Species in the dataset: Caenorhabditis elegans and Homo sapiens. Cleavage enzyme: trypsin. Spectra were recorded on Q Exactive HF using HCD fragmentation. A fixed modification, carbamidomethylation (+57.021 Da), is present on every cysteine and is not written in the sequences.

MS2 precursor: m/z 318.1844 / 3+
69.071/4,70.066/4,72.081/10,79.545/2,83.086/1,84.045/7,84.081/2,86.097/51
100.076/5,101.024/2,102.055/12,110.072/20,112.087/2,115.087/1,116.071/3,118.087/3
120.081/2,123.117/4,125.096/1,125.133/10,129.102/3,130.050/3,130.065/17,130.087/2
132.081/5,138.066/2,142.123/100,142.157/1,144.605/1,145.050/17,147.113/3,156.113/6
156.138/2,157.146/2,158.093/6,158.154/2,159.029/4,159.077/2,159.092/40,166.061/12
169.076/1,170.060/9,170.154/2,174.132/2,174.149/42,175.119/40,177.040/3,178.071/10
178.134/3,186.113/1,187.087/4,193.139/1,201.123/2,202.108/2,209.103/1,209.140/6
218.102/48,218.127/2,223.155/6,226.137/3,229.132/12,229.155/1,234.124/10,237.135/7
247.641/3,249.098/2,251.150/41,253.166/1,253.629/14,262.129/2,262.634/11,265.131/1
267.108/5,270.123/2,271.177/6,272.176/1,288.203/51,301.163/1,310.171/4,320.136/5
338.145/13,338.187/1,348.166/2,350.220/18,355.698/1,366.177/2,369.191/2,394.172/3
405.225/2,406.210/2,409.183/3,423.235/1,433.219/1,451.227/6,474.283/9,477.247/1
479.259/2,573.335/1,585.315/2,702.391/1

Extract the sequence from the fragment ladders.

Converting the precursor at m/z 318.1844 (3+) to neutral mass gives 951.531 Da.

y series read C-terminus first; origin at water plus a proton (19.018):
y1 175.119: +156.101 = R
y2 288.203: +113.084 = L/I
y3 474.283: +186.080 = W
y5 702.391: +228.108 = a gap (could be D + L/I, or E + V, or M + P, in either order)
Step from the final y ion to the whole peptide (MH+): 250.15 = a gap (could be H + L/I, in either order)

b-ion ladder, read starting at the N-terminus, from a single proton (1.007):
b2 251.150: +250.143 = a gap (could be H + L/I, in either order)
b3 350.220: +99.070 = V
b4 479.259: +129.039 = E
Difference between MH+ less water and the last b ion: 455.27 = a gap, not read here

What the steps support is [250.143 Da]VEWLR; they leave the rest open. I and L are not distinguished.

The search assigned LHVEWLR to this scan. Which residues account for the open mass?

250.143: LH, 250.143 by calculation
Its calculated mass is 951.529 Da, and the precursor gives 951.531.

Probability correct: 0.95
Peaks accounted for: immonium V (72.081) | immonium E-H2O (84.045) | immonium L/I (86.097) | immonium E (102.055) | immonium H (110.072) | immonium R-NH3 (112.087) | y_2++ (144.605) | y_1-NH3 (158.093) | immonium W (159.092) | y_1 (175.119) | a_2 (223.155) | y_3-NH3++ (229.132) | b_2 (251.150) | y_2-NH3 (271.177) | y_2 (288.203) | int HVE-H2O (348.166) | b_3 (350.220) | int HVE (366.177) | y_3 (474.283) | b_4 (479.259) | y_4-H2O (585.315) | y_5 (702.391)